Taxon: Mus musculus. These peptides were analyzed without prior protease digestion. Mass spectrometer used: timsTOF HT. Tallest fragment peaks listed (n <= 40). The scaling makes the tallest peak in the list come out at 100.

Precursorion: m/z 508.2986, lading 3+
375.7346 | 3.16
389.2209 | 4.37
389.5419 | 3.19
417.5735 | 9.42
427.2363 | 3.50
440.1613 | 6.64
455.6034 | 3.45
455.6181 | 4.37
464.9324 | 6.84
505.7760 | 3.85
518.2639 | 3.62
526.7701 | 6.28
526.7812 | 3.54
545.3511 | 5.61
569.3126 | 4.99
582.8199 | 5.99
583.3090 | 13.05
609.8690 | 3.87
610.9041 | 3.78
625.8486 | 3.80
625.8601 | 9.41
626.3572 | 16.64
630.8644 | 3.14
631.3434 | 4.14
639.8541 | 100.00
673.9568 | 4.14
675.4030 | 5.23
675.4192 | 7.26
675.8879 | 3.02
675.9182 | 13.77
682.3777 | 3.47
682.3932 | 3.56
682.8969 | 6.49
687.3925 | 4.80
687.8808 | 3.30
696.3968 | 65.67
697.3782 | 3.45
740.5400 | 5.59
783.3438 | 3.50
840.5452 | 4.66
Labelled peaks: 740.5400 -> y6, 675.4192 -> y11^2, 440.1613 -> b3 +[Acetyl]-MEH, 783.3438 -> b6 +SKQ, 526.7701 -> b8^2 +IR, 583.3090 -> b9^2 +I, 639.8541 -> b10^2 +L, 696.3968 -> b11^2 +L, 631.3434 -> b10-NH3^2, 687.3925 -> b11-H2O^2, 687.8808 -> b11-NH3^2
Match: [Acetyl]-MEHSKQIRILLL (0.99)
Precursor mass error: +2.5 ppm | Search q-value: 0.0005 | Organism: Mus musculus | Observed mass: 1521.874 Da